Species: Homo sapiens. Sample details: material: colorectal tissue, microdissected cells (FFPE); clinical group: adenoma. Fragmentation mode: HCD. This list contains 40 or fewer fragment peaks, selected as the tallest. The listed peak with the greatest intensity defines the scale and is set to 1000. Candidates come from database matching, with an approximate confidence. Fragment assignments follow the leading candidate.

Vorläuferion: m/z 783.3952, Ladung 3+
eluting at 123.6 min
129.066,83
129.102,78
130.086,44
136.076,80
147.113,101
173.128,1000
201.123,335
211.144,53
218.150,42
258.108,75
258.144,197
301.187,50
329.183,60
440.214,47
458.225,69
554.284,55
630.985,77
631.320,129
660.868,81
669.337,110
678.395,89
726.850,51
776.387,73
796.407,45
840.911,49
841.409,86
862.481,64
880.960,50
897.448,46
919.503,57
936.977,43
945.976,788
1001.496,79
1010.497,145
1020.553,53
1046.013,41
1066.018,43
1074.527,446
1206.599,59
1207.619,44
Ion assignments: 147.113 = y1 +K, 678.395 = y6, 862.481 = y8 +PS, 919.503 = y9 +G, 1020.553 = y10 +T, 1206.599 = y12 +GE, 880.960 = y18²⁺, 1074.527 = y21²⁺ +EEQ(+0.98), 201.123 = b2 +SL, 129.102 = y1-H2O, 130.086 = y1-NH3, 936.977 = y19-NH3²⁺, 1001.496 = y20-NH3²⁺, 1066.018 = y21-NH3²⁺, 173.128 = a2, 211.144 = PI internal
Potential peptides: {"SLEEQ(+0.98)GLAVDVGETGPSPPIHSK": "good"}
Mods: deamidation on Q5
Calculated mass: 2347.1543 Da
Precursor mass error: +4.0 ppm
Intensity explained: 51%
Bonds covered: 8 of 22
Protein match: BSD domain-containing protein 1 (BSDC1, Q9NW68)
Taxon: Homo sapiens
Order taken from the database: S1-L2, E3-Q5, G6-V11, G12-E13, P16-S17, P18-S22